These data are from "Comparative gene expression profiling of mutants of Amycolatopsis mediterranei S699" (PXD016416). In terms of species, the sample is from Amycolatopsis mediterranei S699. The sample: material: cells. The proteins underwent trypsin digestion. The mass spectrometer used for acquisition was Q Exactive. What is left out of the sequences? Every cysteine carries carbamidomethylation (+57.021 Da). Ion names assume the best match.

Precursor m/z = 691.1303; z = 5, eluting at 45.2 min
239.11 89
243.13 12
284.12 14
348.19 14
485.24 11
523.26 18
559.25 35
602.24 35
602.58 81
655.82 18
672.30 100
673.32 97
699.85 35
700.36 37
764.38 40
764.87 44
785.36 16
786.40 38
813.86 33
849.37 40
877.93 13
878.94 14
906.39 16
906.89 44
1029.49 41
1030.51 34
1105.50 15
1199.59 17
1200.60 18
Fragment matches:
348.19  y4
485.24  y5
673.32  y7
786.40  y8
1029.49  y10
1199.59  y12
699.85  y14++
764.38  y15++
877.93  y17++
239.11  b2
523.26  b6
559.25  b12++
672.30  b14++
785.36  b16++
813.86  b17++
849.37  b18++
906.39  b19++
655.82  y13-NH3++
243.13  int(LE)
284.12  int(GPE)
700.36  y14++ 13C
764.87  y15++ 13C
1200.60  y12 13C
Top hit: THGAGVADDHVGPEPEGANLEAQGLGWLSTHGSGK [90%]
Calculated monoisotopic mass: 3450.6189 Da | Share of listed intensity explained: 78% | Organism: Amycolatopsis mediterranei | Residues the ladder does not order: T1-H2, G3-V6, A7-G12, P13-E14, P15-E16, A22-Q23, G24-L25, G26-W27, S29-T30, G32-K35